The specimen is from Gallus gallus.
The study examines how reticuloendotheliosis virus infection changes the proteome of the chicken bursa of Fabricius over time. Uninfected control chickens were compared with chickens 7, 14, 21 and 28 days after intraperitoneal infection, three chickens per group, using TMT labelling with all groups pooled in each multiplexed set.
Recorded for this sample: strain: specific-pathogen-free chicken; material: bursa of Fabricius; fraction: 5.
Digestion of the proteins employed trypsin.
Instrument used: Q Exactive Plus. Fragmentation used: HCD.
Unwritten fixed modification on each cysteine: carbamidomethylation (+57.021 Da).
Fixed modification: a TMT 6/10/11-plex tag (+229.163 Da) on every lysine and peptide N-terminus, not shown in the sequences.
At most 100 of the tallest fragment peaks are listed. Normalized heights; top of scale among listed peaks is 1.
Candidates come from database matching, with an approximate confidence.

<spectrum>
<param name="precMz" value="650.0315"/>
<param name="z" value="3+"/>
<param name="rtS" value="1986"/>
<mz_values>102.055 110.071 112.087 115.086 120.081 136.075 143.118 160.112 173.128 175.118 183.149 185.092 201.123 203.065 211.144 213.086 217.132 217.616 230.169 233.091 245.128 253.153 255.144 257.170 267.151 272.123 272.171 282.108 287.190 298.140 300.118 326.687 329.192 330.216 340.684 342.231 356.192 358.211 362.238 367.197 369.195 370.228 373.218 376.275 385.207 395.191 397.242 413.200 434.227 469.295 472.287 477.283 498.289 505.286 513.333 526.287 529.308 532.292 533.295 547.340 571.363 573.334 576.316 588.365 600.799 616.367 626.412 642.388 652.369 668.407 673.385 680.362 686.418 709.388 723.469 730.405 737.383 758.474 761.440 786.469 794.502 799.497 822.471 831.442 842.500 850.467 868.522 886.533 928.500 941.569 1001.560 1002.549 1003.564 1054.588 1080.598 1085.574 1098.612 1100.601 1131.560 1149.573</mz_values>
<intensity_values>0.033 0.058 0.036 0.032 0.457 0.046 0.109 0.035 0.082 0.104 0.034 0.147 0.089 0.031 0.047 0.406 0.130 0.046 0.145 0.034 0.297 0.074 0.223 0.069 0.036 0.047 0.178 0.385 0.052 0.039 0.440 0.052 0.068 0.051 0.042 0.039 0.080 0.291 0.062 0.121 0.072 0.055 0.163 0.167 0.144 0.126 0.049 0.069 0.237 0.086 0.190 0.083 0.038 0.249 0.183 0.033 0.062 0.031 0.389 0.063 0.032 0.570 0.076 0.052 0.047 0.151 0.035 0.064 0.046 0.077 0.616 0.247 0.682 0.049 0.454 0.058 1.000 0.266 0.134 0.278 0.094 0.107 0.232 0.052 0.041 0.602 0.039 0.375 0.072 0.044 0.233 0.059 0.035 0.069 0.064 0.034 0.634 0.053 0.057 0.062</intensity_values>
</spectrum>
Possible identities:
- GM(ox)VFGIPDSILTVTPR (confidence 99%)
Monoisotopic mass: 1947.0702 Da; Precursor mass error: +1.3 ppm; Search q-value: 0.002
Peaks accounted for: 112.087 [Imm-R-NH3], 120.081 [Imm-F], 173.128 [int(SI-CO)], 175.118 [y1], 183.149 [int(IP-CO)], 185.092 [int(PD-CO)], 201.123 [int(SI)], 203.065 [int(DS)], 211.144 [int(IP)], 213.086 [int(PD)], 230.169 [intact tag], 255.144 [y2-NH3], 272.171 [y2], 282.108 [int(PDS-H2O)], 287.190 [b1], 300.118 [int(PDS)], 356.192 [y3-NH3], 370.228 [b2-CH4SO], 373.218 [y3], 413.200 [int(IPDS)], 434.227 [b2], 469.295 [b3-CH4SO], 472.287 [y4], 526.287 [int(PDSIL)], 533.295 [b3], 573.334 [y5], 616.367 [b4-CH4SO], 652.369 [a4], 668.407 [y6-H2O], 673.385 [b5-CH4SO], 680.362 [b4], 686.418 [y6], 709.388 [a5], 737.383 [b5], 786.469 [b6-CH4SO], 799.497 [y7], 822.471 [a6], 831.442 [y15 2+], 850.467 [b6], 868.522 [y8-H2O], 886.533 [y8], 1001.560 [y9], 1080.598 [y10-H2O], 1085.574 [b9-CH4SO], 1098.612 [y10], 1131.560 [b9-H2O], 1149.573 [b9]